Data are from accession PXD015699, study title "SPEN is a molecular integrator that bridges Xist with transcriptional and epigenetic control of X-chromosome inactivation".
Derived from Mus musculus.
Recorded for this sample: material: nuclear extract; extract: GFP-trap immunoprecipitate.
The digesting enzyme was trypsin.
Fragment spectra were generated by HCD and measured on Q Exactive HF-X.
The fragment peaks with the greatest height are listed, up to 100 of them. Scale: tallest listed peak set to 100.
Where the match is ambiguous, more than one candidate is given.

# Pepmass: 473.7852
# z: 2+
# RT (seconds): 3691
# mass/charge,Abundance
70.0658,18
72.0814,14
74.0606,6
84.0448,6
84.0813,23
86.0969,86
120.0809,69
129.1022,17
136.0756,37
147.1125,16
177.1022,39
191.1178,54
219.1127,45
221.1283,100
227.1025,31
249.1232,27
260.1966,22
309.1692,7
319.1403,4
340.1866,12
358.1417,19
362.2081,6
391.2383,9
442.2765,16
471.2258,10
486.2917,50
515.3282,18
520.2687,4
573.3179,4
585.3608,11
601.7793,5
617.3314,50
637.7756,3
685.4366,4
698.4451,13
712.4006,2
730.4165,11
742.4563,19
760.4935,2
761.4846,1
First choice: TFLVPEIK - 99%
Chemical formula: C46H75N9O12 | Theoretical neutral mass: 945.5535 Da | Error: +2.5 ppm | Share of listed intensity explained: 59% | Bond coverage: 5 of 7 | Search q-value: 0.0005 | Species: Mus musculus | Observed mass: 945.556 Da | Order taken from the database: T1-F2, P5-E6
Labelled peaks: 70.0658 is immonium P | 72.0814 is immonium V | 74.0606 is a1 | 84.0448 is immonium E-H2O | 84.0813 is immonium K-NH3 | 86.0969 is immonium L/I | 120.0809 is immonium F | 129.1022 is y1-H2O | 147.1125 is y1 | 221.1283 is a2 | 227.1025 is PE internal | 249.1232 is b2 | 260.1966 is y2 | 340.1866 is PEI internal | 362.2081 is b3 | 486.2917 is y4 | 585.3608 is y5 | 698.4451 is y6